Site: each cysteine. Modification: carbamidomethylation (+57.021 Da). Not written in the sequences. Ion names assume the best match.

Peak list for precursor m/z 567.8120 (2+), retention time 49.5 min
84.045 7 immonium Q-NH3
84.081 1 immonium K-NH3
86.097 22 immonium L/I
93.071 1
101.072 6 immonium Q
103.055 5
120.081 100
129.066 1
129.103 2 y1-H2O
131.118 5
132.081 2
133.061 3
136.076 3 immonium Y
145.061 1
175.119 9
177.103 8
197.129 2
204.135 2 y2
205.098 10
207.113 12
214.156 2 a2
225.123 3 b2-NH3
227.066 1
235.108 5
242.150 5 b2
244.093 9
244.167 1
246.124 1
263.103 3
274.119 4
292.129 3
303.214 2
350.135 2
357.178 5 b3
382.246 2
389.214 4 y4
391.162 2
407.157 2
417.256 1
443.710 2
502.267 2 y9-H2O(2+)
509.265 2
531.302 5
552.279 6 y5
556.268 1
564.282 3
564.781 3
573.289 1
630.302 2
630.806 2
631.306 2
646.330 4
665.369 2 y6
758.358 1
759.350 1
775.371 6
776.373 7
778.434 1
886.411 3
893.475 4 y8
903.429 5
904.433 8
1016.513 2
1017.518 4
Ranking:
  IQDLIYGQGK [almost certain]
Formula: C51H83N13O16
Calculated mass: 1133.6081 Da
Bonds covered: 6 of 9
Source protein: Competence/damage-inducible protein CinA domain protein (cinA, D8DXX1)
Protein positions: 12-21
Measured neutral mass: 1133.609 Da
Residues the ladder does not order: I1-Q2, G7-Q8, G9-K10
Further peaks fit a co-eluting peptide: FGSFDQLQEDNNKR/3 at m/z 566.60, with y1 175.119, b2 205.098, b3 292.129, y2 303.214, y3 417.256, y4 531.302, y5 646.330, y6 775.371, y7 903.429, y8 1016.513

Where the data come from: Sample source (organism): Segatella baroniae B14. Conditions of this sample: strain: B14; material: cells; medium: M2-B. Enzyme: trypsin. Spectra from Q Exactive HF, fragmentation method HCD.